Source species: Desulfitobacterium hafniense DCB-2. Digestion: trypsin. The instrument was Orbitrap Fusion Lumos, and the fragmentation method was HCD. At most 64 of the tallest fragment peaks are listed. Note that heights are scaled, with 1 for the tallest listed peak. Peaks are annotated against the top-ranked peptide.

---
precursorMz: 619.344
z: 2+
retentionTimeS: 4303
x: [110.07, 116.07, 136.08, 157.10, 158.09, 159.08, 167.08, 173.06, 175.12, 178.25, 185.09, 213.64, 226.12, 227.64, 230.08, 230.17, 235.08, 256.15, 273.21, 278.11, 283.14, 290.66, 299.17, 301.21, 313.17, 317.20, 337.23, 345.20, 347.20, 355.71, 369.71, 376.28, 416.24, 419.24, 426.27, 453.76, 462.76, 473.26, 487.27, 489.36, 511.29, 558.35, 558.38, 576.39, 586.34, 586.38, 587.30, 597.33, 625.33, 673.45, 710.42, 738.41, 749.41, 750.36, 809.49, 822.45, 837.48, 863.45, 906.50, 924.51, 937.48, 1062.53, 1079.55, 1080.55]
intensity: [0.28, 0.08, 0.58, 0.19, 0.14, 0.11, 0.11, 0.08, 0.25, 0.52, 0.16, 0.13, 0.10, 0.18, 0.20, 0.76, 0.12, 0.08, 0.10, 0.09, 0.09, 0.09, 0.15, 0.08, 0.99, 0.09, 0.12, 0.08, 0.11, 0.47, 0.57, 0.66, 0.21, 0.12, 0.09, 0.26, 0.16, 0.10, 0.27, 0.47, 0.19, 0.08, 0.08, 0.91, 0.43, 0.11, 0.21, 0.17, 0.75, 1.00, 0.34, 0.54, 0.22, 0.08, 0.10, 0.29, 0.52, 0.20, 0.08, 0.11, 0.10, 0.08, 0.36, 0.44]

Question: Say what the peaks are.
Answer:
  175.12 y1 +R
  822.45 y7
  937.48 y8 +D
  301.21 b1 +[TMT6plex]-A
  416.24 b2 +D
  487.27 b3 +A
  586.34 b4 +V
  749.41 b5 +Y
  863.45 b6 +N
  158.09 y1-NH3
  273.21 a1
  558.35 a4
  136.08 imm Y
  230.17 cleaved tag

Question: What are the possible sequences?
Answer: [TMT6plex]-ADAVYNLSR
P(correct): 99%

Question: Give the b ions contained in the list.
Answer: b1, b2, b3, b4, b5 and b6.